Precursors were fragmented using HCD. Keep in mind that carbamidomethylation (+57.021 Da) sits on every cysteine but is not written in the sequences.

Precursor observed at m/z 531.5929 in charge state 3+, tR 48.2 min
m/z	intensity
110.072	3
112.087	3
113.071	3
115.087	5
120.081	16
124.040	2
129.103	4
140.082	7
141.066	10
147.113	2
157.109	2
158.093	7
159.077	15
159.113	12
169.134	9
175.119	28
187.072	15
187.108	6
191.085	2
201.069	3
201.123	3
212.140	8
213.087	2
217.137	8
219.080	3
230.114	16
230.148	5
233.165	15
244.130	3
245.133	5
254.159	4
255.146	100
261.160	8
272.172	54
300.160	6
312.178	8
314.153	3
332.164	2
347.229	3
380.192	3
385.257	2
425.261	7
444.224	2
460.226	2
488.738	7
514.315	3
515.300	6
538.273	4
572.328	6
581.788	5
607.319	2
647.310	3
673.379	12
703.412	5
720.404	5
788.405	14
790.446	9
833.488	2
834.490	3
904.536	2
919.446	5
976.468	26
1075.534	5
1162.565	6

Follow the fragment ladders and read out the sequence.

Precursor: m/z 531.5929; charge: 3+; neutral mass: 1591.757 Da.

Starting from water plus a proton (19.018), the y series reads from the C-terminus:
y1 175.119: +156.101 = R
y2 312.178: +137.059 = H
y3 425.261: +113.083 = L/I
y4 572.328: +147.067 = F
y5 673.379: +101.051 = T
y6 788.405: +115.026 = D
y7 919.446: +131.041 = M
y8 976.468: +57.022 = G
y9 1075.534: +99.066 = V
y10 1162.565: +87.031 = S
From: last y ion; to: whole peptide (MH+); difference: 430.20 = unidentified residues

That gives <430.20>SVGMDTFLHR; these steps do not settle the rest. Any L could be I.

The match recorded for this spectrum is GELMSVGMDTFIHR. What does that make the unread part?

GELM weighs 430.189, for the gap of 430.20.
Total: 1591.749 Da calculated, 1591.757 Da from the precursor.

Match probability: 99%
What each peak is: 175.119 y1; 312.178 y2; 425.261 y3; 572.328 y4; 673.379 y5; 788.405 y6; 919.446 y7; 460.226 y7^2; 976.468 y8; 488.738 y8^2; 1075.534 y9; 538.273 y9^2; 1162.565 y10; 581.788 y10^2; 647.310 y11^2; 187.072 b2; 157.109 y1-H2O; 158.093 y1-NH3; 159.077 a2; 244.130 SVG internal; 314.153 LMS-H2O internal; 332.164 LMS internal; 110.072 imm. H; 112.087 imm. R-NH3; 120.081 imm. F